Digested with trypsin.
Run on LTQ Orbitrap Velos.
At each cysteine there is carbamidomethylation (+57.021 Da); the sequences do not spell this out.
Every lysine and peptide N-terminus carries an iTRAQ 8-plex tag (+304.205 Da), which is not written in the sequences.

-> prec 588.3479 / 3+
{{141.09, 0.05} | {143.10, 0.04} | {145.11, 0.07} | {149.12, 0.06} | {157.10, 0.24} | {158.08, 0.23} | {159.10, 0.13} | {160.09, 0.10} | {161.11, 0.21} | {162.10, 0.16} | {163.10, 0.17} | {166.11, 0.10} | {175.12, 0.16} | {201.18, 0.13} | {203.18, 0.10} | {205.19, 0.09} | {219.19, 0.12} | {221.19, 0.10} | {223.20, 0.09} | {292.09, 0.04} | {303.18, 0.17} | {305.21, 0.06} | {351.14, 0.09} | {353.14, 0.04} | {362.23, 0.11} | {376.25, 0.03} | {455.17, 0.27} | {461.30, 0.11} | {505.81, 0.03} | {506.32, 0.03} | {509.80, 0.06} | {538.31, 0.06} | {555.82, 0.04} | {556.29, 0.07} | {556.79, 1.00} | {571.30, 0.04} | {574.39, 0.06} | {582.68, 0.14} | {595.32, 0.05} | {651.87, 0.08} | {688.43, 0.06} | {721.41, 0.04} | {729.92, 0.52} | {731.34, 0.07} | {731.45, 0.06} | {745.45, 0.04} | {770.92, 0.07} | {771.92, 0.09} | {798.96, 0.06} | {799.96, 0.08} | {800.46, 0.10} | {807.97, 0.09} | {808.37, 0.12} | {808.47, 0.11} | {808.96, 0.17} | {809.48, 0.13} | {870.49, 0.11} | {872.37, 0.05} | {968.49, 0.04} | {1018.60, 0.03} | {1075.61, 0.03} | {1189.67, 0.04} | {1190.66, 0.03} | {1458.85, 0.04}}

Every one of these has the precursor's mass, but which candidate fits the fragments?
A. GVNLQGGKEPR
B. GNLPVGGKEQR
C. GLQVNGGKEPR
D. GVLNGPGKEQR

It's D: GVLNGPGKEQR.

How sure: 99%
Annotated peaks:
- 175.12: y1
- 303.18: y2
- 362.23: b1
- 461.30: b2
- 509.80: y6^2
- 538.31: y7^2
- 574.39: b3
- 582.68: parent-NH3^3
- 595.32: y8^2
- 651.87: y9^2
- 688.43: b4
- 745.45: b5
- 1075.61: y7